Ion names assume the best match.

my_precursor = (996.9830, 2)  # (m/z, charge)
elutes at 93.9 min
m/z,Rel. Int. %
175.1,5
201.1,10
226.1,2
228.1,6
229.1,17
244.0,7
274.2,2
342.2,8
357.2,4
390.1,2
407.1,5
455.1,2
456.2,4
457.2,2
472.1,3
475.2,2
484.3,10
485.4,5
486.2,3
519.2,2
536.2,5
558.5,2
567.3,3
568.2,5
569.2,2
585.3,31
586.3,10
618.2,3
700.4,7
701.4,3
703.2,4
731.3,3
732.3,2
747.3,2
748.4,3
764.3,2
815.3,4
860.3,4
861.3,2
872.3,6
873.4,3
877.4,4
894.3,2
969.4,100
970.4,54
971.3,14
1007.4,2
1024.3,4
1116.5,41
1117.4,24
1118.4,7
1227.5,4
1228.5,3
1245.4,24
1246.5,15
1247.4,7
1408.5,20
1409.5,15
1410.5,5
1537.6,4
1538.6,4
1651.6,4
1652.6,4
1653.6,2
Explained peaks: 175.1 y1 | 274.2 y2 | 484.3 y4 | 585.3 y5 | 700.4 y6 | 815.3 y7 | 872.3 y8 | 969.4 y9 | 1116.5 y10 | 1245.4 y11 | 1537.6 y13 | 1651.6 y14 | 229.1 b2 | 342.2 b3 | 456.2 b4 | 748.4 b6 | 877.4 b7 | 1024.3 b8 | 1227.5 y11-H2O | 568.2 b5-NH3 | 731.3 b6-NH3 | 860.3 b7-NH3 | 1007.4 b8-NH3 | 201.1 a2 | 1408.5 b12 or y12 | 569.2 b5-NH3 isotope | 586.3 y5 isotope | 701.4 y6 isotope | 861.3 b7-NH3 isotope | 873.4 y8 isotope | 970.4 y9 isotope | 1117.4 y10 isotope | 1246.5 y11 isotope | 1538.6 y13 isotope | 1652.6 y14 isotope
Assignment: DLLNEYEFPGDDTPIVR - firm
Mods: none
Monoisotopic mass: 1991.9476 Da
Precursor error: +1.9 ppm
Explained intensity: 78%
Cleavages seen: 13 of 16
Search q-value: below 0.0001
Protein's organism: Filifactor alocis
Residues whose order the peaks leave open: D1-L2, E5-Y6, P14-I15

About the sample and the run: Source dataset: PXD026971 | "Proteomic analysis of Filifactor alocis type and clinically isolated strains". Sampled organism(s): Filifactor alocis. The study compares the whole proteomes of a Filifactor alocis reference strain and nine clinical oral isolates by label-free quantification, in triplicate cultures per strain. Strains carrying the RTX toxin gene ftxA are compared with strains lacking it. Experimental condition: material: cells; medium: fastidious anaerobe agar; time: 3 days; extract: tryptic digest (PreOmics iST). The digestion used trypsin. MS2 spectra: HCD, acquired on Orbitrap Fusion. Fragment masses are of low resolution, good to about 0.5 m/z.